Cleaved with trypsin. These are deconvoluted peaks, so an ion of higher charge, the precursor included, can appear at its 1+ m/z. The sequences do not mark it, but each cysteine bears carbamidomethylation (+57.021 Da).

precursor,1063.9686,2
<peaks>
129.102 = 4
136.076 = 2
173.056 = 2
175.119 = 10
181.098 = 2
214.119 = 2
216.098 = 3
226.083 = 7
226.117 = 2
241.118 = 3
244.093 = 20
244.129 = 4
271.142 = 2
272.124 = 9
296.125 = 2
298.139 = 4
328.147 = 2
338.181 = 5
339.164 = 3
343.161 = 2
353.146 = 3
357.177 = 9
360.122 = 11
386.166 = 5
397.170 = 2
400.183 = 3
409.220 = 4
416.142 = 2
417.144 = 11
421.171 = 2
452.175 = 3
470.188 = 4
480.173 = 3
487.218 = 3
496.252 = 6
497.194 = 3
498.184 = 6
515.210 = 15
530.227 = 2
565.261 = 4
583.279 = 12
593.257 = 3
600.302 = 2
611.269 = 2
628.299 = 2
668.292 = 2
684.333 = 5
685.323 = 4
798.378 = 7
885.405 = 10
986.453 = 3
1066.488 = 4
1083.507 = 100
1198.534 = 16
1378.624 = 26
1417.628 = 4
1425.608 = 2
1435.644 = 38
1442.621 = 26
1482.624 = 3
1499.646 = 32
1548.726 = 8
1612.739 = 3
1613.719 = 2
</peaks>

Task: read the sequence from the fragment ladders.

At charge 2+, a precursor m/z of 1063.9686 gives a neutral mass of 2125.923 Da.

y-ion series, C-terminus onward, starting at 19.018 (water plus a proton):
y1 175.119: +156.101 = R
y2 338.181: +163.062 = Y
y3 409.220: +71.039 = A
y4 496.252: +87.032 = S
y5 583.279: +87.027 = S
y6 684.333: +101.054 = T
y7 798.378: +114.045 = N
y8 885.405: +87.027 = S
y9 986.453: +101.048 = T
y10 1083.507: +97.054 = P
y11 1198.534: +115.027 = D
y13 1442.621: +244.087 = a gap (could be D + E, or M(+15.99) + P, in either order)
y14 1499.646: +57.025 = G
y15 1612.739: +113.093 = L/I
What is left from the last y ion to MH+: 514.19 = an open gap

b ladder as read from the N-terminus, with a proton (1.007) as the base:
b2 173.056: +172.049 = a gap (could be D + G, in either order)
b3 272.124: +99.068 = V
b4 386.166: +114.042 = N
b5 515.210: +129.044 = E
b6 628.299: +113.089 = L/I

Reading, N- to C-terminus: [gap 172.049]VNELG[gap 244.087]DPTSNTSSAYR (unresolved stretches are given as masses). L = Leu or Ile.

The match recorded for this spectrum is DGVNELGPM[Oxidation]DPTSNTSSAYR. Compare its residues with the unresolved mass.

172.049: DG, 172.048 by calculation
244.087: PM[Oxidation], 244.088 by calculation
Whole peptide: calculated 2125.922 Da, measured 2125.923.

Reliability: almost certain, 99%
Assignments:
ion	m/z
imm Y	136.08
b2	173.06
y1	175.12
int VN	214.12
int NT	216.10
int NE-H2O	226.08
int NE	244.09
a3	244.13
int GVN	271.14
b3	272.12
y2	338.18
int NEL-H2O	339.16
int VNE	343.16
int NEL	357.18
int PM[Oxidation]D	360.12
b4	386.17
int GVNE	400.18
y3	409.22
int GPM[Oxidation]D	417.14
a5	487.22
y4	496.25
b5-H2O	497.19
b5-NH3	498.18
b5	515.21
y5	583.28
a6	600.30
b6-NH3	611.27
b6	628.30
b7-NH3	668.29
y6	684.33
y7	798.38
y8	885.41
y9	986.45
y10-NH3	1066.49
y10	1083.51
y11	1198.53
y13-CH4SO	1378.62
b14-H2O	1425.61
y14-CH4SO	1435.64
y13	1442.62
y14-NH3	1482.62
y14	1499.65
y15-CH4SO	1548.73
y15	1612.74
y15 isotope	1613.72